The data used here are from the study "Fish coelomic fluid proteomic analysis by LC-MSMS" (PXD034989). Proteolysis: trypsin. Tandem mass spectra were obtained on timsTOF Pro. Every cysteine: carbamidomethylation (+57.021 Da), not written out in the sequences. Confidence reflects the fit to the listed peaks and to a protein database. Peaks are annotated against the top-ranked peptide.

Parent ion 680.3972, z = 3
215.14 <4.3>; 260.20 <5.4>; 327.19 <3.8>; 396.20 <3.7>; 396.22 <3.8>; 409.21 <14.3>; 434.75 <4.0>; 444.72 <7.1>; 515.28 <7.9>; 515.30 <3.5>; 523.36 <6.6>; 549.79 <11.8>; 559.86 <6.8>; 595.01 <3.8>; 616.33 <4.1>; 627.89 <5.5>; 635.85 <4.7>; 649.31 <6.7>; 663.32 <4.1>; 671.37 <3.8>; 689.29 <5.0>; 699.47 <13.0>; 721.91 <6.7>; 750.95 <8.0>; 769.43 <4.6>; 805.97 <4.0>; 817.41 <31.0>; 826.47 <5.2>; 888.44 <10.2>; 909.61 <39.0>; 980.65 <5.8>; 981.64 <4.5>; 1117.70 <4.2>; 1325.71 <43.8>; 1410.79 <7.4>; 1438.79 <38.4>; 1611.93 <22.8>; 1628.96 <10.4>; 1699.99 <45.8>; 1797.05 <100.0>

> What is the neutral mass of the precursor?
That works out to 2038.170 Da: (m/z − 1.00728) × 3.

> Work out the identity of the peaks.
215.14,a2
260.20,y2
396.22,PAQV internal
627.89,y11(2+)
699.47,y6
750.95,y13(2+)
909.61,y8
980.65,y9
1117.70,y10
1611.93,y14-NH3
1628.96,y14
1699.99,y15
1797.05,y16

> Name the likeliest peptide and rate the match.
ELPAQVFHHAPLLNLVLK [99%]

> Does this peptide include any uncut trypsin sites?
No site was missed.

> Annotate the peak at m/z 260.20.
m/z 260.20 is due to y2, that is, the last 2 residues (LK), charge 1+.

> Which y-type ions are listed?
y2, y6, y8, y9, y10, y11, y13, y14, y15 and y16.